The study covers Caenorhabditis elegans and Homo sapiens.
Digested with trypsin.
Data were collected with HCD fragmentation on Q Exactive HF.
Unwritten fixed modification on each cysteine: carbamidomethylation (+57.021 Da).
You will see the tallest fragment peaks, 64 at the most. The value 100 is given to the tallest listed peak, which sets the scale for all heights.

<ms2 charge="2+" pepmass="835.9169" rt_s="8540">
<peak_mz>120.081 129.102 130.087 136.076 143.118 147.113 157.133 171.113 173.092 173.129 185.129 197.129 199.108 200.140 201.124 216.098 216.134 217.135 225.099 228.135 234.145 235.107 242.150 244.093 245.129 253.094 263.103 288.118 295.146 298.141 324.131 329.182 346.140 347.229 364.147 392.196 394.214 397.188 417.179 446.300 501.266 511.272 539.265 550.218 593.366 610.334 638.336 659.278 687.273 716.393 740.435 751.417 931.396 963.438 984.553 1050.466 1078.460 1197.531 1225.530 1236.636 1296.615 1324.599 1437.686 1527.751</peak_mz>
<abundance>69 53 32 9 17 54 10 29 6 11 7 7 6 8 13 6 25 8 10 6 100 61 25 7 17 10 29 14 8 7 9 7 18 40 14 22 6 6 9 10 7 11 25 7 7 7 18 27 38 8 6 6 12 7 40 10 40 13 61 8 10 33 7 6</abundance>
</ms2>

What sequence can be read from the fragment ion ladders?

The precursor appears at m/z 835.9169 with charge 2+; its neutral mass is 1669.819 Da.

From the C-terminus, the y series, with water plus one proton (19.018) as its origin:
y1 147.113: +128.095 = K
y2 234.145: +87.032 = S
y3 347.229: +113.084 = L/I
y4 446.300: +99.071 = V
y5 593.366: +147.066 = F
y6 740.435: +147.069 = F
y8 984.553: +244.118 = tentatively F + P, or L/I + M, order unknown
y10 1236.636: +252.083 = tentatively D + H, order unknown
From the last y ion to the intact peptide (MH+): 434.19 = residues left unassigned

Stepping through the b ions from the N-terminus, beginning from a proton (1.007):
b2 263.103: +262.096 = tentatively D + F, or M + M, order unknown
b3 364.147: +101.044 = T
b 550.218: +186.071 = tentatively W, or A + D, or E + G, order unknown
b 687.273: +137.055 = H
b 931.396: +244.123 = tentatively F + P, or L/I + M, order unknown
b 1078.460: +147.064 = F
b 1225.530: +147.070 = F
b 1324.599: +99.069 = V
b 1437.686: +113.087 = L/I
From the end of the b ladder to the whole peptide (MH+, less water): 215.13 = tentatively K + S, order unknown

From b 364.147, y 1236.636 and the neutral mass: 71.05 = A
From b 550.218, y 1236.636 and the neutral mass: 115.02 = D

What the steps support is {262.096}TADH{244.123}FFVLSK; they leave the rest open. Leu and Ile weigh the same, so both are written L.

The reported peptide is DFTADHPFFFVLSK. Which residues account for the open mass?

262.096 Da is DF, whose residues add up to 262.095.
244.123 Da is PF, whose residues add up to 244.121.
Peptide mass: 1669.814 Da (calculated).

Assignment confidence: 99%
Annotated peaks:
147.113 → y1 +K
234.145 → y2 +S
347.229 → y3 +L
446.300 → y4 +V
593.366 → y5 +F
740.435 → y6 +F
984.553 → y8 +PF
1236.636 → y10 +DH
263.103 → b2 +DF
364.147 → b3 +T
550.218 → b5 +AD
687.273 → b6 +H
931.396 → b8 +PF
1078.460 → b9 +F
1225.530 → b10 +F
1324.599 → b11 +V
1437.686 → b12 +L
129.102 → y1-H2O
130.087 → y1-NH3
216.134 → y2-H2O
346.140 → b3-H2O
417.179 → b4-H2O
235.107 → a2
659.278 → a6
1050.466 → a9
1197.531 → a10
173.092 → int TA
173.129 → int LS-CO
201.124 → int LS
217.135 → int PF-CO
225.099 → int DH-CO
245.129 → int PF
253.094 → int DH
288.118 → int TAD
295.146 → int FF
324.131 → int ADH
392.196 → int PFF
394.214 → int FFV
539.265 → int PFFF
638.336 → int PFFFV
751.417 → int PFFFVL
120.081 → imm F